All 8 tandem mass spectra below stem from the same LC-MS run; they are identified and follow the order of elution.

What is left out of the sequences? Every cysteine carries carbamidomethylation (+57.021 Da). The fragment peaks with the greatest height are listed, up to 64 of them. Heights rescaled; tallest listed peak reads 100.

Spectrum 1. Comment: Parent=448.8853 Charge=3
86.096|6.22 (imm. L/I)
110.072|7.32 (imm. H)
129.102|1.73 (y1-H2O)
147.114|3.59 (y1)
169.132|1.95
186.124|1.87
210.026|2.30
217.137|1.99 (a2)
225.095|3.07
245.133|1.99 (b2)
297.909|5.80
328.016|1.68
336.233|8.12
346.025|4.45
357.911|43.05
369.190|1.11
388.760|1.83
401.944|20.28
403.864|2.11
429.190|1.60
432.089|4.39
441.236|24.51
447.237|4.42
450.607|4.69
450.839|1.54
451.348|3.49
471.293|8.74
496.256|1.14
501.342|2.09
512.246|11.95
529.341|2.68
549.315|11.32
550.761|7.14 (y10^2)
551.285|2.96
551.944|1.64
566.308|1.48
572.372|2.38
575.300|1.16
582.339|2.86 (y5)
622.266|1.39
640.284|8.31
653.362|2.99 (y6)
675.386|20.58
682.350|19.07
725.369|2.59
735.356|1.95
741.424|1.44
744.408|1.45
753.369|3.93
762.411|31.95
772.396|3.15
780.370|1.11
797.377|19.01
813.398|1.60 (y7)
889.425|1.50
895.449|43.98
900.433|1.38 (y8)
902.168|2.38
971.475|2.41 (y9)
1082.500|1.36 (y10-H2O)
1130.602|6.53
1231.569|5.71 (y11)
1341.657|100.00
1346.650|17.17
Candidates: {"LMEASCAGQHLK": "90%"}

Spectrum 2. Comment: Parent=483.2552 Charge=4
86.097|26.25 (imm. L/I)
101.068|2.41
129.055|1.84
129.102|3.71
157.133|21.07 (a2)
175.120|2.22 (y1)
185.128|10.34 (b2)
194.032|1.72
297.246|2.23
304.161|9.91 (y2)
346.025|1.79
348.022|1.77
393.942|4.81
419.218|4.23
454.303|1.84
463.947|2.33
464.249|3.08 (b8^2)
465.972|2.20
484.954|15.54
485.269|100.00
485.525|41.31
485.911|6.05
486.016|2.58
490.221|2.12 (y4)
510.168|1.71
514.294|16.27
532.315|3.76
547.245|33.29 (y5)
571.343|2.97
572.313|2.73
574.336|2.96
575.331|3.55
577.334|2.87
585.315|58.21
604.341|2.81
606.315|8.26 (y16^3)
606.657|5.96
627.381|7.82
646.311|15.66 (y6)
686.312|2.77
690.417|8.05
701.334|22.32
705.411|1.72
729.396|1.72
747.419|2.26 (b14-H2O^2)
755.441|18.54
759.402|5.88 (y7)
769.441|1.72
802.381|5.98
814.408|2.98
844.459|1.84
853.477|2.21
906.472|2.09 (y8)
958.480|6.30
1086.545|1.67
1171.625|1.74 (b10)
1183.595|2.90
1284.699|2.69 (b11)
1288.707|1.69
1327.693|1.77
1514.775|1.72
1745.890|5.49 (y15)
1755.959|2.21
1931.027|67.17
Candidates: {"LADDRLDKPFLVGADER": "99%"}

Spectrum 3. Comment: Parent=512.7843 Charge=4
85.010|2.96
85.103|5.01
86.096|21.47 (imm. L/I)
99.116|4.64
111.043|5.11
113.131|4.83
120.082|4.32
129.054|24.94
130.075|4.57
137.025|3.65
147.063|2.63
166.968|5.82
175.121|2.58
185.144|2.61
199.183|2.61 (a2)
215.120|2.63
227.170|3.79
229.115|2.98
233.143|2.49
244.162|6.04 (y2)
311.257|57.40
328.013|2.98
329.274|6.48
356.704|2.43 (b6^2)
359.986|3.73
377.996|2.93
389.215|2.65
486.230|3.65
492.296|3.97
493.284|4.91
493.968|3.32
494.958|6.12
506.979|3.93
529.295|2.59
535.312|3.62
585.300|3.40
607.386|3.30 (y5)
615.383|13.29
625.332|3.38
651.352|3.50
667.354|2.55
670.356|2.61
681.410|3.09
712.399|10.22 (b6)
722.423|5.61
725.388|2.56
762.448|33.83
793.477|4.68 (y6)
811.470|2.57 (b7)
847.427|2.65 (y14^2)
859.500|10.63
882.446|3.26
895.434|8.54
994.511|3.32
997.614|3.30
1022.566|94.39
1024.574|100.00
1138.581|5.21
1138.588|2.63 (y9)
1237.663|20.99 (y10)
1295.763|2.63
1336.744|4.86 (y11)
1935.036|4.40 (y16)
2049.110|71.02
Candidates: {"IIKNNEVVDETWHLLPK": "90%"}

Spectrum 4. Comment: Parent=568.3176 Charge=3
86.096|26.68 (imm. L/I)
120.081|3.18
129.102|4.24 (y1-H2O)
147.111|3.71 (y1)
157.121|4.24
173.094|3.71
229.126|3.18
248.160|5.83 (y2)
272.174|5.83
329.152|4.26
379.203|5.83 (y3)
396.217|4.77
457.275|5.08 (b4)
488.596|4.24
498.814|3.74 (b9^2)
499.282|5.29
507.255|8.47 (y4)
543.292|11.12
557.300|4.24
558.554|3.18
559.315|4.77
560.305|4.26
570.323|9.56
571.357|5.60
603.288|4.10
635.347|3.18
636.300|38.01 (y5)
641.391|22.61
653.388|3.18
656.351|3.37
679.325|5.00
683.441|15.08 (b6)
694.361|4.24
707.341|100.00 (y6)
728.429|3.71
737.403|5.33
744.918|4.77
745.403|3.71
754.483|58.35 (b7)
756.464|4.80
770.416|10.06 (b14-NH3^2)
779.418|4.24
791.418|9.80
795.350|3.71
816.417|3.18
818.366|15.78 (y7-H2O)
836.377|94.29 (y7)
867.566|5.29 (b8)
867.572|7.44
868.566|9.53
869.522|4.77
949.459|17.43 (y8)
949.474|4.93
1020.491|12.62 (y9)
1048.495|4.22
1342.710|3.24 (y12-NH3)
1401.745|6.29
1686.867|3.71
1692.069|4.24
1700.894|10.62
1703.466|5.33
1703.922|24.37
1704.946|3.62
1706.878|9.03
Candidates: {"TNKIILALEAEQMTK": "99%"}

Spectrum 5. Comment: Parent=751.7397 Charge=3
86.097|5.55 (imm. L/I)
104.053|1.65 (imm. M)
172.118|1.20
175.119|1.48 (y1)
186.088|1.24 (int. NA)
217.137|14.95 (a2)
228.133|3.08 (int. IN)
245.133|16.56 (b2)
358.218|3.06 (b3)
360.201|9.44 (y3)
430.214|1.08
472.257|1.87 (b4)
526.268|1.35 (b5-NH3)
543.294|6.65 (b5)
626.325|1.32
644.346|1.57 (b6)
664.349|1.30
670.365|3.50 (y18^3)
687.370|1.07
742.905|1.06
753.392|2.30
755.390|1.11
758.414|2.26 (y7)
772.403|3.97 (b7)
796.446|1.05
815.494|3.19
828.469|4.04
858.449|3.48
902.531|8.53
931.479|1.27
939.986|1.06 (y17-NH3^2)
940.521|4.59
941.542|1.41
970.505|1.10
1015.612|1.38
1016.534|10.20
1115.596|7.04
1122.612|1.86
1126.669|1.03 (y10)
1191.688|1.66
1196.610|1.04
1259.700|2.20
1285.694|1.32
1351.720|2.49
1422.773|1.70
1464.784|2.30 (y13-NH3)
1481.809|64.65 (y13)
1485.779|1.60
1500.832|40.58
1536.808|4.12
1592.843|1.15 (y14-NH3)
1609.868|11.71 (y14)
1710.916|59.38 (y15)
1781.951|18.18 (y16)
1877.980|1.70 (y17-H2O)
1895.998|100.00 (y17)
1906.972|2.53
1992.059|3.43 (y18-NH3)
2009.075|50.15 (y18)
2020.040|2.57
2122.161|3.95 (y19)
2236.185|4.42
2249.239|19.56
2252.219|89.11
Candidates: {"MLINATQPEELRVALVDGQR": "99%"}

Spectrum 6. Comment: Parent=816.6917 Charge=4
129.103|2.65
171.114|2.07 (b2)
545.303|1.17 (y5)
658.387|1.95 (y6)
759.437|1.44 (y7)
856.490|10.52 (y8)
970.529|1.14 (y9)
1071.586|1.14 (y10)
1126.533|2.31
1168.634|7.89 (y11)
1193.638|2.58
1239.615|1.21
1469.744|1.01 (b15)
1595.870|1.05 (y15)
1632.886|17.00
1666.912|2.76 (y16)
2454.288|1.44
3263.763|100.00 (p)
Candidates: {"VAVDTGKLDDAAAELKAIADKPTNPTLGEIAR": "90%"}

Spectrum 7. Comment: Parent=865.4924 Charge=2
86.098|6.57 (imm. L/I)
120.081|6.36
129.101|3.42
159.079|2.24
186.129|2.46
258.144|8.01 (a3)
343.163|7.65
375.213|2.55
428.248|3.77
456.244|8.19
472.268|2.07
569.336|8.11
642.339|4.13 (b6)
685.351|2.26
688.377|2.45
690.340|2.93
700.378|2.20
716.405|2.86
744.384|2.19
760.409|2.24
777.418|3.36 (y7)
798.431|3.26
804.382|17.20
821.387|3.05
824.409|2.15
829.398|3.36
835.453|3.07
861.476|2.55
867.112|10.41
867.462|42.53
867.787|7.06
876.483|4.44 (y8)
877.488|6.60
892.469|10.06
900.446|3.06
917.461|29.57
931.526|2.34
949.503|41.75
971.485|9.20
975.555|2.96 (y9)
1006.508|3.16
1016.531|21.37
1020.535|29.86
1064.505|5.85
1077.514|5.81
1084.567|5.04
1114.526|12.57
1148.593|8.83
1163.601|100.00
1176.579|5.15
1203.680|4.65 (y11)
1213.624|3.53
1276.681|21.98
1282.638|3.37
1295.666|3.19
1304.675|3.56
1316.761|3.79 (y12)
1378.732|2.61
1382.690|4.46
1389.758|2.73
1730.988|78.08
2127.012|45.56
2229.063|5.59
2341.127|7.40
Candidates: {"DLGKIDLVVYSLAAPR": "90%"}
Probable second peptide in the scan: VTSPGGTTQAAIESFQAGGFEALVEK [z=3] - 688.377: y6, 829.398: b9, 835.453: y7, 892.469: y8, 1148.593: y11, 1382.690: y13

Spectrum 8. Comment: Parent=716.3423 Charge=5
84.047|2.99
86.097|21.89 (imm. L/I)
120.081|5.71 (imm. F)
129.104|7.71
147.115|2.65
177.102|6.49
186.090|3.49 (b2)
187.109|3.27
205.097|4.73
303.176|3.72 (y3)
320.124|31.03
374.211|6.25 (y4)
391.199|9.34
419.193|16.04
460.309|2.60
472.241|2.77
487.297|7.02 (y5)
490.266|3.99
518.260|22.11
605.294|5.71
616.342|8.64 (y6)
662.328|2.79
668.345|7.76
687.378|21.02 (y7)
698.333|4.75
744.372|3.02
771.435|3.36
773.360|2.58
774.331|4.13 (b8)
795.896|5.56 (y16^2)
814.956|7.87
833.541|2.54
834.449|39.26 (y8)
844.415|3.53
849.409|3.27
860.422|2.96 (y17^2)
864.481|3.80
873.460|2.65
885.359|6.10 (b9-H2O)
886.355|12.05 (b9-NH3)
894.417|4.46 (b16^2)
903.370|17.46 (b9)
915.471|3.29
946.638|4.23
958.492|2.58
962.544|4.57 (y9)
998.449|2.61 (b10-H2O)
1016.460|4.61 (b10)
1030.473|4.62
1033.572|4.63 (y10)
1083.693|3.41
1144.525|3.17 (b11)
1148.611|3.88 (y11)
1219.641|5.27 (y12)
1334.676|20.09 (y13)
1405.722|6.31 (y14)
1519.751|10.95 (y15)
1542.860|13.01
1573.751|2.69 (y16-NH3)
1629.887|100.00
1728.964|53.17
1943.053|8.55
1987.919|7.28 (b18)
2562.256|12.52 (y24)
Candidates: {"ANSGLSDEEIQQMIRDAEANADADAKFAELAGAR": "99%"}

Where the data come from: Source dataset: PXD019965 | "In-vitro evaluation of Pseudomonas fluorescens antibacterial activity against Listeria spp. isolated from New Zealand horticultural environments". Sample organism: Pseudomonas fluorescens. Cultures grown 24 h in BHI broth, pelleted; whole-cell lysates urea-denatured, cysteines alkylated with iodoacetamide, trypsin digested; nanoLC-MS/MS on TripleTOF 6600 with information-dependent acquisition, ProteinPilot search against UniProt P. fluorescens. Proteins were subjected to digestion with trypsin. MS/MS acquired on TripleTOF 6600.